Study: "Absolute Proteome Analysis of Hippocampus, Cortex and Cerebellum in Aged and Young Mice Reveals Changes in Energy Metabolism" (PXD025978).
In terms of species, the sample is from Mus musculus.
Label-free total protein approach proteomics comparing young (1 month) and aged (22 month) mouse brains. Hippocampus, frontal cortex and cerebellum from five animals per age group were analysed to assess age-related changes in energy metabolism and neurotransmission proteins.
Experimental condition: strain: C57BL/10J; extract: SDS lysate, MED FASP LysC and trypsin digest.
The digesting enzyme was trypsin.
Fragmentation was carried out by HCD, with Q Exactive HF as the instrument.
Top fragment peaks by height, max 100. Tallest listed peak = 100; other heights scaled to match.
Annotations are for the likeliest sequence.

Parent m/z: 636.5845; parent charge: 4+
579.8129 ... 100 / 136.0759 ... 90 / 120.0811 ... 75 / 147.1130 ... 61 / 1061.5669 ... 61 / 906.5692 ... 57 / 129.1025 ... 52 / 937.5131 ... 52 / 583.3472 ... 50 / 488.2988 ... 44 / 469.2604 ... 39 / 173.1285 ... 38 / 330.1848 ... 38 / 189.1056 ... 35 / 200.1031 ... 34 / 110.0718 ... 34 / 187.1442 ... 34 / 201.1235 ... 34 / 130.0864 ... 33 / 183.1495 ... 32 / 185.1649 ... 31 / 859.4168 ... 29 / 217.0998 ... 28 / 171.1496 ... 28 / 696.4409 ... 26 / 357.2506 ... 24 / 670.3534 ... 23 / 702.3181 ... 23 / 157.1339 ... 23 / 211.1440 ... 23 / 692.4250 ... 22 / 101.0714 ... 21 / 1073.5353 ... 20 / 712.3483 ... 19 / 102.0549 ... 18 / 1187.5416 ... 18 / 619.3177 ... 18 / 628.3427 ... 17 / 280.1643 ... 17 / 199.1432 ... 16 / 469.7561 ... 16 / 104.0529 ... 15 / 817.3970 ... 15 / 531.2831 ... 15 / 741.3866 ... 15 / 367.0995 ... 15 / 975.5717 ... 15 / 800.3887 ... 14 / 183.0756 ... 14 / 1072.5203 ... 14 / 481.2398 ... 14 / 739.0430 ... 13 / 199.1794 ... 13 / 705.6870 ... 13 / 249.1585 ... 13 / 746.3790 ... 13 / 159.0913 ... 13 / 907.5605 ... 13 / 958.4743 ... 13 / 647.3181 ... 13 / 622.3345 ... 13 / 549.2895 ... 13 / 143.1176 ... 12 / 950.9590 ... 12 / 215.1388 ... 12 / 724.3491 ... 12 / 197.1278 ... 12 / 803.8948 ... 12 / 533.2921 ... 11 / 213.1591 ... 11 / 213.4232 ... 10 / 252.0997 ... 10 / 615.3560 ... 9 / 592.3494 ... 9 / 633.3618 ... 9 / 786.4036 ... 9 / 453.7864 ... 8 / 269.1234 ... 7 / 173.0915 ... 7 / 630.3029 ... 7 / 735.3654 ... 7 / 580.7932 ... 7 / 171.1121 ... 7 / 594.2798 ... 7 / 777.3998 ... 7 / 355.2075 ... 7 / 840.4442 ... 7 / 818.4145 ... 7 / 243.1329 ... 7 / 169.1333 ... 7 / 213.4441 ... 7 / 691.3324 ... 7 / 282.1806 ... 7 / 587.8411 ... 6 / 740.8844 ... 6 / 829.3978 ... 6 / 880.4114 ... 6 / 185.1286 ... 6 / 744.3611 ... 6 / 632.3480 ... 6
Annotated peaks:
110.0718 imm(H)
120.0811 imm(F)
129.1025 y1-H2O+
130.0864 y1-NH3+
147.1130 y1+
189.1056 a2+
217.0998 b2+
330.1848 b3+
469.2604 y9++
469.7561 b9++
533.2921 y5+
622.3345 b12++
670.3534 y6+
705.6870 y20+++
803.8948 b15++
840.4442 y8+
937.5131 y9+
950.9590 y18++
Best match: CLLVTLASHHPADFTPAVHASLDK, 90%
Molecular formula: C114H179N31O33S | Bonds covered: 11 of 23 | Measured neutral mass: 2542.309 Da | Peptide ends: one end was not made by the enzyme